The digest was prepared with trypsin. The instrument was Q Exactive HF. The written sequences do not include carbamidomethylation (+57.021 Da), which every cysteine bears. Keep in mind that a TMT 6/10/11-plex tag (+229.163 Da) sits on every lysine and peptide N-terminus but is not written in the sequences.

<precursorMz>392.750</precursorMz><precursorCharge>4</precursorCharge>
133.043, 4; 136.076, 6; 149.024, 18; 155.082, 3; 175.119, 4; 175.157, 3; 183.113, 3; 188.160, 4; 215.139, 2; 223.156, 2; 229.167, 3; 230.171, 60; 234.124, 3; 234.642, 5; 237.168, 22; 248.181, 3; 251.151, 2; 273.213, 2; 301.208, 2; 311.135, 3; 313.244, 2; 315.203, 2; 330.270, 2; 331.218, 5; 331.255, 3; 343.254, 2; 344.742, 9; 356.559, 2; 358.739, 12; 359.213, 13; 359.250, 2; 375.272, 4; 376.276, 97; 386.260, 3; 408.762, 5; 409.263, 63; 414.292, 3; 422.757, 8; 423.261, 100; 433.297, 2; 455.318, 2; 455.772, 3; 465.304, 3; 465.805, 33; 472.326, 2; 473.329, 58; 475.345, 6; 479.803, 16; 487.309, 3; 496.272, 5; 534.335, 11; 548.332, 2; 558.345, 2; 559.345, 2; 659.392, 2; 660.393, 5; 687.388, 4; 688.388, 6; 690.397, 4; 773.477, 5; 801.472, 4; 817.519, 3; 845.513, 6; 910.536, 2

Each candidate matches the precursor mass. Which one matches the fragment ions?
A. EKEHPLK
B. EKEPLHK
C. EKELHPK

Answer: C

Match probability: 99%
Assigned peaks:
| m/z | ion |
|---|---|
| 223.16 | internal LH-CO |
| 230.17 | intact tag |
| 237.17 | y2++ |
| 251.15 | internal LH |
| 331.22 | a1+ |
| 358.74 | b2++ |
| 359.21 | b1+ |
| 359.25 | y1-NH3+ |
| 376.28 | y1+ |
| 423.26 | b3++ |
| 455.32 | y2-H2O+ |
| 473.33 | y2+ |
| 479.80 | b4++ |
| 487.31 | internal KE |
| 548.33 | b5++ |
| 817.52 | a3+ |
| 845.51 | b3+ |